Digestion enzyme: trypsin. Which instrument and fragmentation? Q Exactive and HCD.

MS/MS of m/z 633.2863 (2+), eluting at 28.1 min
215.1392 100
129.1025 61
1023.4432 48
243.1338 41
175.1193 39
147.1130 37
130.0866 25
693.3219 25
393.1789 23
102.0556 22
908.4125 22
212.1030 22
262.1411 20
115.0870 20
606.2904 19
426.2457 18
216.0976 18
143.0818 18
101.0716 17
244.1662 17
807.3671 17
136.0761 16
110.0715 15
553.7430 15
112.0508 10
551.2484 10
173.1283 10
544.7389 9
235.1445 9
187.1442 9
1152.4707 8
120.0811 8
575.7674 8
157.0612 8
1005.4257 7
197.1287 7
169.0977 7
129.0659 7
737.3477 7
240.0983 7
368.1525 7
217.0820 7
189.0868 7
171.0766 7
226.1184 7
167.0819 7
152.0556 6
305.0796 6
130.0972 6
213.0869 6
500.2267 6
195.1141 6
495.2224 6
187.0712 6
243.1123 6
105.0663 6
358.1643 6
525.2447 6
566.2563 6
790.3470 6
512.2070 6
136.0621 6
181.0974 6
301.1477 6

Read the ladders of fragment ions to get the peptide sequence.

The 2+ precursor ion, m/z 633.2863, has neutral mass 1264.558 Da.

Reading the y ions from the C-terminus, with water plus a proton (19.018) as the start:
y1 147.1130: +128.0952 = K
y2 262.1411: +115.0281 = D
y3 393.1789: +131.0378 = M
y 606.2904: +213.1115 = a gap that could be G + R, or N + V
y 693.3219: +87.0315 = S
y 807.3671: +114.0452 = N
y 908.4125: +101.0454 = T
y 1023.4432: +115.0307 = D
y 1152.4707: +129.0275 = E
MH+ - last y ion: 113.09 = L/I

The b ions, taken from the N-terminus, build up from a proton (1.007):
b2 243.1338: +242.1265 = a gap that could be E + L/I, or K + N
b3 358.1643: +115.0305 = D

That gives LEDTNS[213.1115 Da]MDK; these steps do not settle the rest. L is written for L/I.

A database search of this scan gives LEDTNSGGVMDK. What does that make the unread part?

Gap 213.1115 -> GGV (213.111)
Calculated mass 1264.561 Da; observed 1264.558 Da.

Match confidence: confident, 99%
Fragment assignments: y1 147.1130 | y2 262.1411 | y3 393.1789 | y6 606.2904 | y7 693.3219 | y8 807.3671 | y9 908.4125 | y10 1023.4432 | y11 1152.4707 | b2 243.1338 | b3 358.1643 | y1-H2O 129.1025 | y1-NH3 130.0866 | y8-NH3 790.3470 | y10-H2O 1005.4257 | a2 215.1392 | int(DT-CO) 189.0868 | int(TN) 216.0976 | int(DT) 217.0820 | int(SGGV) 301.1477 | immonium E 102.0556